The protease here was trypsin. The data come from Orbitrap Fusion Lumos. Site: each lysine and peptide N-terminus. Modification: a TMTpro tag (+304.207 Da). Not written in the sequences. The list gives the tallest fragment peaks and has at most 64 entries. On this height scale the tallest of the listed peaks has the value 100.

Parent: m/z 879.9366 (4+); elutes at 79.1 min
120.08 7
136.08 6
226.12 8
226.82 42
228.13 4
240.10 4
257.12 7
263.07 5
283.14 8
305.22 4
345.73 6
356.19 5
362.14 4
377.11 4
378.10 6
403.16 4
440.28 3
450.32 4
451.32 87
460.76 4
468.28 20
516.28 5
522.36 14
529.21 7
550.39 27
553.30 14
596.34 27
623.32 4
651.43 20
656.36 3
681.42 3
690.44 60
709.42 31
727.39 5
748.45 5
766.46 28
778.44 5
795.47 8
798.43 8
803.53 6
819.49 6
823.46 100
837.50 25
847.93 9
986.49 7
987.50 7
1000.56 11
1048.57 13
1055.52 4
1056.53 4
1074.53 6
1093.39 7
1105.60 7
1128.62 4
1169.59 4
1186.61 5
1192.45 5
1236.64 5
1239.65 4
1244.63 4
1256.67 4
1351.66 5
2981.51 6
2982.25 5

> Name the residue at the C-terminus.
Lysine, K.

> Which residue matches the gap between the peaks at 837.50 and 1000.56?
Subtraction gives 163.06, which matches the residue mass of tyrosine (Y) (163.06).

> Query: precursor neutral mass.
3515.717 Da. Working: subtract the proton mass 1.00728 from the m/z, then multiply by 4.

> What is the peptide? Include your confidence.
YQLNPQGMDTSNM(+15.99)DVFVQQYADTVK - near certain, 98%

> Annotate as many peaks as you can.
y1: 451.32
y2: 550.39
y3: 651.43
y4: 766.46
y5: 837.50
y6: 1000.56
y7: 1128.62
y8: 1256.67
b1: 468.28
b2: 596.34
b3: 709.42
b4: 823.46
b6: 1048.57
b7: 1105.60
b8: 1236.64
b9: 1351.66
y4-H2O: 748.45
y5-H2O: 819.49
y8-NH3: 1239.65
y16-H2O²⁺: 1074.53
a1: 440.28
a3: 681.42
a4: 795.47
int. PQ: 226.12
int. LN: 228.13
int. QQ: 257.12
int. M(+15.99)D: 263.07
int. PQG: 283.14
int. QLN: 356.19
int. M(+15.99)DV: 362.14
int. NM(+15.99)D: 377.11
int. PQGMD: 529.21
immonium F: 120.08
immonium Y: 136.08
intact tag: 305.22
Likely co-fragmented peptide: YSTAAGMSIGIDDM(+15.99)VIPAAK, 3+, precursor 879.14. Ions: y2 522.36, b3 656.36, y4 690.44, b4 727.39, b5 798.43, y5 803.53, b7 986.49, b9 1186.61